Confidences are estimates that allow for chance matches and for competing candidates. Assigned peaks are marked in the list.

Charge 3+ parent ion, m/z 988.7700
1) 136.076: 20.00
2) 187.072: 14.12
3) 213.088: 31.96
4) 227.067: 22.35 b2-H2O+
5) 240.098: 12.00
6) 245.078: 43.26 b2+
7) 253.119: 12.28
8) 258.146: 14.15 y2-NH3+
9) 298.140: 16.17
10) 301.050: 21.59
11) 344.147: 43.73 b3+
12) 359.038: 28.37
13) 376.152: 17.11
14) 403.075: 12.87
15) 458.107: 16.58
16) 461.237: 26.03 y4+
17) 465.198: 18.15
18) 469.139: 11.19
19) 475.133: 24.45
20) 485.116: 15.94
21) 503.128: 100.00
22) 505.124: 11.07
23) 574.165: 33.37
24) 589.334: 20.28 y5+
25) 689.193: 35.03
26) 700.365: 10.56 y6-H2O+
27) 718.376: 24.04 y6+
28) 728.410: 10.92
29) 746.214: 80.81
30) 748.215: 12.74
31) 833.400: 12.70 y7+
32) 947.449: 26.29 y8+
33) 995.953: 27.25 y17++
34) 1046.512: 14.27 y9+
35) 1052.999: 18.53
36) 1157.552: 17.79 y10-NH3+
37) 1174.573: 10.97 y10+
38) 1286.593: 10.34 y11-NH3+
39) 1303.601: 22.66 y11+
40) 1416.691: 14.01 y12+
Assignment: EDVC[Carbamidomethyl]ADGLLGEEQMIEQVNDEKGEQK picked at isotope +1, tentative, 55%; alternatively EDVC[Carbamidomethyl]ADGLLGEEQ[Deamidated]MIEQVNDEKGEQK, speculative, 35%
The extra dalton could be deamidation or an isotope peak.

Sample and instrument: Source species: Homo sapiens. Protein digestion was performed with trypsin. Fragmentation = HCD.